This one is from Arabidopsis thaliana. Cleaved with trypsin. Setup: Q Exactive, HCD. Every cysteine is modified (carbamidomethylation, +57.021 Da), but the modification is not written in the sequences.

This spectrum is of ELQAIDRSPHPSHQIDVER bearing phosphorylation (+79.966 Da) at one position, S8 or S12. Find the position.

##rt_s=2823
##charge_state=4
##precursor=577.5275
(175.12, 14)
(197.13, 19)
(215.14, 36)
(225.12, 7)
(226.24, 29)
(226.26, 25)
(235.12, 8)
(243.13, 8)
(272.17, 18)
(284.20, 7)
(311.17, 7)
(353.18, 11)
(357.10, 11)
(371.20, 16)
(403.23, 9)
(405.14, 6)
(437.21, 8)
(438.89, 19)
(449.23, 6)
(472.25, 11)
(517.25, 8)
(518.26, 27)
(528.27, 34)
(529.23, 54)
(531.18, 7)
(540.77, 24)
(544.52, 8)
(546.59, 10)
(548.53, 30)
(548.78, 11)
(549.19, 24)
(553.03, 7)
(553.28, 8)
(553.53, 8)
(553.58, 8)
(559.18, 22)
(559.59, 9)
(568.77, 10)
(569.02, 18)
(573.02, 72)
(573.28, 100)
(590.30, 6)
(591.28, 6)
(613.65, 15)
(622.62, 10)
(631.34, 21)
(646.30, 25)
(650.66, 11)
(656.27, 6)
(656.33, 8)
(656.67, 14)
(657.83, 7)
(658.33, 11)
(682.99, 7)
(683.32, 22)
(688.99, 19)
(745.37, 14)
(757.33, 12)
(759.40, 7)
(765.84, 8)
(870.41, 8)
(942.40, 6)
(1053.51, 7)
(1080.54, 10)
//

Checked against y11³⁺ at 438.89, y9²⁺ at 540.77 and y11²⁺ at 657.83: S8 fits, no fit for S12. The modification is placed on S8, which gives ELQAIDRS[+79.9663]PHPSHQIDVER.

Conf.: secure
What each peak is: y1 175.12, a2 215.14, b2-H2O 225.12, PH internal 235.12, b2 243.13, b3-H2O 353.18, y3 403.23, y11³⁺ 438.89, y4 518.26, y9²⁺ 540.77, y13³⁺ 546.59, parent-H3PO4⁴⁺ 553.03, parent-H3PO4⁴⁺ 13C 553.28, parent-H3PO4⁴⁺ 13C2 553.53, b14³⁺ 559.59, parent-H2O⁴⁺ 573.02, parent-NH3⁴⁺ 573.28, y15³⁺ 622.62, y5 631.34, y16³⁺ 646.30, y11²⁺ 657.83, y11²⁺ 13C 658.33, y17³⁺ 688.99, y6 759.40, b13-H2O²⁺ 765.84, y9 1080.54